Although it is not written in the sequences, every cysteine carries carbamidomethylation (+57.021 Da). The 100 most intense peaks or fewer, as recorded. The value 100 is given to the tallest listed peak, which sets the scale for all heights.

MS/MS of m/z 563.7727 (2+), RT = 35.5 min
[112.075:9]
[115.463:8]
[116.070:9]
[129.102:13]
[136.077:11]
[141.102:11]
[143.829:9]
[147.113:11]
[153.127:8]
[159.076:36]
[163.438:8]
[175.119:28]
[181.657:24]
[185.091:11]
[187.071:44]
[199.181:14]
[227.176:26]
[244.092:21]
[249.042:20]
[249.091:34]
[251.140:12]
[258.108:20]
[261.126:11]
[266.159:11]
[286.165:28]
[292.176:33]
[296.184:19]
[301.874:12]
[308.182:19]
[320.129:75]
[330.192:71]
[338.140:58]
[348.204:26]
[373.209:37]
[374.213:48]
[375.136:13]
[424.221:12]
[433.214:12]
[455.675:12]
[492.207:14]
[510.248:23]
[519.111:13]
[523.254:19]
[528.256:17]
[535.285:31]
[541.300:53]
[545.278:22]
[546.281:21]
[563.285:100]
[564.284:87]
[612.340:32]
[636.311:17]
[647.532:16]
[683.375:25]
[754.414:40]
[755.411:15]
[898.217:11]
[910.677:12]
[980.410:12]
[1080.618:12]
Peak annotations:
ion	m/z
y1	147.113
y3	373.209
y5	541.300
y6	612.340
y7	683.375
y8	754.414
b2	187.071
b3	244.092
y1-18	129.102
a2	159.076
internal AGE	258.108
y8 iso1	755.411
Interpretation: DAGEAAAPAPEK, 99%
Mods: none
Molecular formula: C47H75N13O19
Calculated monoisotopic mass: 1125.5302 Da
Bonds covered: 8 of 11
Species: Mycobacterium tuberculosis
Precursor neutral mass: 1125.531 Da
Stretches of unproven order: D1-A2, P8-A9, P10-E11

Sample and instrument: The sample was taken from Mycobacterium tuberculosis H37Rv. The proteins had been digested by trypsin. The mass spectrometer used for acquisition was Orbitrap Eclipse.